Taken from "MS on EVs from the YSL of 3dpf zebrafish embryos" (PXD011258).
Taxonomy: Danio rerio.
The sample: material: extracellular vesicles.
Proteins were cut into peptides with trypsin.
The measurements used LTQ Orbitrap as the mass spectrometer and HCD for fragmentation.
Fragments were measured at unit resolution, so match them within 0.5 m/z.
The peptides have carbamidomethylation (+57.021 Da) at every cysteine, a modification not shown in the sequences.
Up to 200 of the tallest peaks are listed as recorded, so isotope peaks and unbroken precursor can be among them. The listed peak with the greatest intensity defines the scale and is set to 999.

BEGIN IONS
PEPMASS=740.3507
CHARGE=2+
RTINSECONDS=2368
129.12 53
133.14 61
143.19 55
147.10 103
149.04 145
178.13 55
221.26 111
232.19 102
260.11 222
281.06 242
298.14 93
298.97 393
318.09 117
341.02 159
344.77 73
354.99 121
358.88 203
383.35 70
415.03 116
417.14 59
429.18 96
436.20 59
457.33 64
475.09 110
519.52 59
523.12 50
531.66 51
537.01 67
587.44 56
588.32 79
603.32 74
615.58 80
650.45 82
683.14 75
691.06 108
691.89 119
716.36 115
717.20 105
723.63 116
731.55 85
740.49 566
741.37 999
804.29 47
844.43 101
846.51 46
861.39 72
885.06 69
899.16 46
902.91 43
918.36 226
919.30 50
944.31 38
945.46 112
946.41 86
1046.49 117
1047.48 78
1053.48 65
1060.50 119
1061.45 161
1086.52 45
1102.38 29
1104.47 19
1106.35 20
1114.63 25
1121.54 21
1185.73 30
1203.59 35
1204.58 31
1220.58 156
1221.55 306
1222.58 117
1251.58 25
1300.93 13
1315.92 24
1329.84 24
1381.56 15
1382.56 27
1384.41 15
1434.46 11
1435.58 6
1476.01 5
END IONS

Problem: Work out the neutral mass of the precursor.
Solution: 1478.687 Da, which is the difference m/z − 1.00728 multiplied by 2.

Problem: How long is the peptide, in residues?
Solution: It contains 12 residues.

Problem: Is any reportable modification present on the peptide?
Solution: No, there is none to report.

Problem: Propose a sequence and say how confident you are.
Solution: VCCDTQQLNTLK (confidence 99%)

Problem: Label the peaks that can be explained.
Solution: y2 at 260.11, y6 2+ at 358.88, y10 at 1220.58, y9 at 1060.50, y6 at 716.36, y8 at 945.46, y4 at 475.09, y11 2+ at 691.06, y1 at 147.10, a2 at 232.19, y7 at 844.43, y8 M+1 at 946.41, parent-H2O 2+ at 731.55, y5 at 588.32, y1-H2O at 129.12, b9-NH3 at 1102.38

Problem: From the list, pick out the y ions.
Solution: y1, y2, y4, y5, y6, y7, y8, y9, y10 and y11.

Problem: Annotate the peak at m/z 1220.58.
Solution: The m/z 1220.58 peak is y10, meaning the last 10 residues (CDTQQLNTLK), charge 1+.

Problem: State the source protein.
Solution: NPC intracellular cholesterol transporter 1 isoform X1 (npc1, A0A2R8Q2J0), residues 78 to 89.

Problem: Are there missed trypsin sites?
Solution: No, none.